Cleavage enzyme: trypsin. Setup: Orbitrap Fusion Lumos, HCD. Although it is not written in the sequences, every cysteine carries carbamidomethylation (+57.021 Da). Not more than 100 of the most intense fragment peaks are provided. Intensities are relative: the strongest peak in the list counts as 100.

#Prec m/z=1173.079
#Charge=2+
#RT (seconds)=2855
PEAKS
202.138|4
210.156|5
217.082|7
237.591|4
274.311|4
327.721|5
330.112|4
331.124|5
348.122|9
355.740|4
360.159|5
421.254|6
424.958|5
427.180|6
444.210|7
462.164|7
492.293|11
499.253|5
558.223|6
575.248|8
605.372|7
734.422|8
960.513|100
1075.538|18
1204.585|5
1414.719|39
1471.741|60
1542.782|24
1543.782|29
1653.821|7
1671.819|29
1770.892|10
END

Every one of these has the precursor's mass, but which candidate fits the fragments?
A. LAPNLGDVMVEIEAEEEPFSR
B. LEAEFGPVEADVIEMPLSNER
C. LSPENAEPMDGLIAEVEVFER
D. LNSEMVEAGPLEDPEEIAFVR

The answer is D.

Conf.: good
Ion assignments:
  421.254 y3
  492.293 y4
  605.372 y5
  734.422 y6
  960.513 y8
  1075.538 y9
  1204.585 y10
  1414.719 y12
  1471.741 y13
  1542.782 y14
  1671.819 y15
  1770.892 y16
  444.210 b4
  575.248 b5
  1653.821 y15-H2O
  427.180 b4-NH3
  558.223 b5-NH3
  217.082 int(SE)
  330.112 int(SEM-H2O)
  331.124 int(NSE)
  348.122 int(SEM)
  360.159 int(EMV)
  462.164 int(NSEM)
  1543.782 y14 M+1